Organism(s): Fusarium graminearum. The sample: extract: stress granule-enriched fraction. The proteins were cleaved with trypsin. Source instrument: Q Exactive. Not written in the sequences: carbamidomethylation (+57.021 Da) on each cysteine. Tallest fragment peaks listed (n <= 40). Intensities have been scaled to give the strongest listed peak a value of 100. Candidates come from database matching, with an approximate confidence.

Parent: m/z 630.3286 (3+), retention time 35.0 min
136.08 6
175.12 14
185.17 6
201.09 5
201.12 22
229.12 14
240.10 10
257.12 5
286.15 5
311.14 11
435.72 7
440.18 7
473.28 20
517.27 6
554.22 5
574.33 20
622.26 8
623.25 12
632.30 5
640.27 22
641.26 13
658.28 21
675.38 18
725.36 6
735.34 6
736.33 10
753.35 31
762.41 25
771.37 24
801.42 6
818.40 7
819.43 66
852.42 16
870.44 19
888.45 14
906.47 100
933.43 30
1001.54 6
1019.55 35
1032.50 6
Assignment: QQAEGGSIVISGSTTGLQR [very strong]
PTMs: none
Elemental formula: C77H133N25O30
Precursor mass error: -0.6 ppm
Cleavages seen: 11 of 18
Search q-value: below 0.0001
Source protein: Levodione reductase (FUG_LOCUS331711, A0A2H3HNZ4)
Protein positions: 140-158
Precursor neutral mass: 1887.964 Da
Peak annotations: y1 +R (175.12), y4 +GLQ (473.28), y5 +T (574.33), y6 +T (675.38), y7 +S (762.41), y8 +G (819.43), y9 +S (906.47), y10 +I (1019.55), b2 +QQ (257.12), b7 (658.28), b8 +I (771.37), b9 +V (870.44), y2-NH3 (286.15), y8-H2O (801.42), y9-H2O (888.45), y10-H2O (1001.54), b2-NH3 (240.10), b3-NH3 (311.14), b4-NH3 (440.18), b6-NH3 (554.22), b7-H2O (640.27), b8-H2O (753.35), b9-H2O (852.42), internal-AE (201.09), internal-SI (201.12)